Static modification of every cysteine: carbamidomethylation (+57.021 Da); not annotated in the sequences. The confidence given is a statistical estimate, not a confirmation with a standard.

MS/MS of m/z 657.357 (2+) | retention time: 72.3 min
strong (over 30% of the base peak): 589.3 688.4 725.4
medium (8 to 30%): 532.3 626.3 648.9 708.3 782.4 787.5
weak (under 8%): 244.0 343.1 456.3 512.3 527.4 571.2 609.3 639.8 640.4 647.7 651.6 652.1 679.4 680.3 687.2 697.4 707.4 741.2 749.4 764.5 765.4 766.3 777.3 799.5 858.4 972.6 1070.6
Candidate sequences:
1. DQVLAVVGPNSSK: secure, 99%
PTMs: none
Theoretical neutral mass: 1312.6987 Da
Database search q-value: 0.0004
Organism: Desulfococcus multivorans
Measured neutral mass: 1312.699 Da
Fragment ions:
- b3, 343.1
- b4, 456.3
- b5, 527.4
- y5, 532.3
- y6, 589.3
- b6, 626.3
- y7, 688.4
- b7-NH3, 708.3
- b7, 725.4
- b8, 782.4
- y8, 787.5
- y9, 858.4

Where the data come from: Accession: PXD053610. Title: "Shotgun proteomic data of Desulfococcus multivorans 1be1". Source organism: Desulfococcus multivorans DSM 2059. Recorded for this sample: strain: 1be1 (DSM 2059); material: cells; extract: whole-cell lysate, tryptic digest (soluble proteins, shotgun). Proteins were digested with trypsin. Instrument for these spectra: Bruker Daltonics amaZon series. The fragment scans are low resolution (about ±0.5 m/z).